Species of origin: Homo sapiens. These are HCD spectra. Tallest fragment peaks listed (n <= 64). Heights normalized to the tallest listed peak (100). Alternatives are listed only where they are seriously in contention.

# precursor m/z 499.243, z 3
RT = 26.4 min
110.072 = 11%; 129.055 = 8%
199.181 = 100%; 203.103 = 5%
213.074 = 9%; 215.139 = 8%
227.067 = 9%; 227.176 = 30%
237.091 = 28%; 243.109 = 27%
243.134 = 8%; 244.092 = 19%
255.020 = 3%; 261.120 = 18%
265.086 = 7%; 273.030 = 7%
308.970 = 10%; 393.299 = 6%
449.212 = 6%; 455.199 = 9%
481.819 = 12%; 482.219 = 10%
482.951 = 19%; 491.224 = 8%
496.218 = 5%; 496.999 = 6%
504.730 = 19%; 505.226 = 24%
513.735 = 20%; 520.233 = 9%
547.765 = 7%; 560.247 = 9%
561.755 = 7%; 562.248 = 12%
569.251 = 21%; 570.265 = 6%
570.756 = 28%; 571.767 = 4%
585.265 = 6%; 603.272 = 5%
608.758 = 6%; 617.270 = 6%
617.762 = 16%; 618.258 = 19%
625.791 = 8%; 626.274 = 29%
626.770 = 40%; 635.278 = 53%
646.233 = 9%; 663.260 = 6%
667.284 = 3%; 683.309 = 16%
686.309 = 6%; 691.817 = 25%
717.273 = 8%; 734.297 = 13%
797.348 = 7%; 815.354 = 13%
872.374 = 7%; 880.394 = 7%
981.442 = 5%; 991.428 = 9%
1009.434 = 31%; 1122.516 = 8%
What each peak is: y2+ = 261.120; y4+ = 455.199; y6+ = 667.284; y9++ = 520.233; y10++ = 570.756; y11++ = 635.278; y12++ = 691.817; b2+ = 227.176; y2-H2O+ = 243.109; y2-NH3+ = 244.092; y10-H2O++ = 561.755; y10-NH3++ = 562.248; y11-H2O++ = 626.274; y11-NH3++ = 626.770; y12-NH3++ = 683.309; a2+ = 199.181; internal TT = 203.103; internal LE-CO = 215.139; internal LE = 243.134; imm(H) = 110.072
Proposed sequence: LLETTDRPDGHQN
Assignment confidence: very strong, 99%
Mods: none | Formula: C61H98N20O24 | Calculated mass: 1494.7063 Da | Explained intensity: 50% | Cleavages seen: 7 of 12 | From protein: Importin subunit beta-1 (KPNB1, Q14974) | Protein positions: 510-522 | Species: Homo sapiens